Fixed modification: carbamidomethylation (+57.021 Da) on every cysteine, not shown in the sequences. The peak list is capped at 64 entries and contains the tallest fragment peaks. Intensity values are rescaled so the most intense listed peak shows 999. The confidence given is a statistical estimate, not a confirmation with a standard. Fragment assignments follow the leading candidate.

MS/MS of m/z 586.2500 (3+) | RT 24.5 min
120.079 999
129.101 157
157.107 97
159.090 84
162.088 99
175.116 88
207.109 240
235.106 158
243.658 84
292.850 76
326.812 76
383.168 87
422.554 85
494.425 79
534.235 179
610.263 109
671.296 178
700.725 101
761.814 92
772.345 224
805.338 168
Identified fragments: 120.079 -> imm F | 157.107 -> y1-H2O | 175.116 -> y1 | 207.109 -> a2 | 235.106 -> b2 | 534.235 -> y4 | 610.263 -> y10^2 | 671.296 -> y5 | 761.814 -> y13^2 | 772.345 -> y6 | 805.338 -> y14^2
Candidate: FSSSESSCLTHCAQR, probability 99%
Monoisotopic mass: 1755.7305 Da | Precursor error: -1.3 ppm | Bonds covered: 7 of 14 | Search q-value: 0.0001 | Precursor neutral mass: 1755.728 Da | Order not fixed by the main ion series: S3-E5, S6-L9, C12-Q14

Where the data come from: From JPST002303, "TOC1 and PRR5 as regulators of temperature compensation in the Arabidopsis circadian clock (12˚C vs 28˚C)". The sample was sourced from Arabidopsis thaliana. Proteins were subjected to digestion with trypsin. How were the spectra acquired? On Orbitrap Exploris 480, using HCD.